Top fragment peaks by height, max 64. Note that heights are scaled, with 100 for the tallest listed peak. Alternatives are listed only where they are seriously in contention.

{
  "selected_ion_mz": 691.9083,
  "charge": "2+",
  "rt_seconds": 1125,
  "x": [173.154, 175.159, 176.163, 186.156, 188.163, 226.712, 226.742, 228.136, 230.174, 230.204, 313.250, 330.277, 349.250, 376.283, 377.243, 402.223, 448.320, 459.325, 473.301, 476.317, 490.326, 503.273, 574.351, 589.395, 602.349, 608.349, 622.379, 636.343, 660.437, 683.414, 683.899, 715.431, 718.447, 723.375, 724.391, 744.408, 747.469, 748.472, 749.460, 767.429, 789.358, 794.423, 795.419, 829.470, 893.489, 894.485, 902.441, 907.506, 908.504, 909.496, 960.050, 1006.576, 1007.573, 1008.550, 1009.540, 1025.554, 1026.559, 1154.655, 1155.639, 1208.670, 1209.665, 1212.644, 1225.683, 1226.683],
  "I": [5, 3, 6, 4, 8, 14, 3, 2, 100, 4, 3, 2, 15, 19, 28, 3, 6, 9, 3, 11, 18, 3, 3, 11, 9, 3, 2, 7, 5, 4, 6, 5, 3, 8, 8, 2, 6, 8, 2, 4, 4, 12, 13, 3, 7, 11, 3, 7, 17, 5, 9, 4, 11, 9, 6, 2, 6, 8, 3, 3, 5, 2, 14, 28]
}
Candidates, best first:
* [TMT6plex]-FVC[Carbamidomethyl]SAVNK[TMT6plex]	0.99
Formula: C56[13C]8H105N13[15N]2O16S; Monoisotopic mass: 1381.7794 Da; Mass error: +16.4 ppm; Matched intensity: 48%; Bonds covered: 7 of 7; Stretches of unproven order: none
Annotated peaks:
whole tag	230.174
a1+	349.250
y1+	376.283
b1+	377.243
a2+	448.320
y2-NH3+	473.301
b2+	476.317
y2+	490.326
y3+	589.395
a3+	608.349
b3+	636.343
y4+	660.437
b4+	723.375
y5+	747.469
b5+	794.423
b6+	893.489
y6+	907.506
y7+	1006.576

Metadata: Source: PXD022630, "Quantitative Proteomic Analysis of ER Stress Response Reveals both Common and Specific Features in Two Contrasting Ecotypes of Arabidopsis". The material is from Arabidopsis thaliana. Experimental condition: material: whole seedlings. Enzymatic digestion was performed using trypsin. The instrument in this experiment was Q Exactive; ions were fragmented by HCD.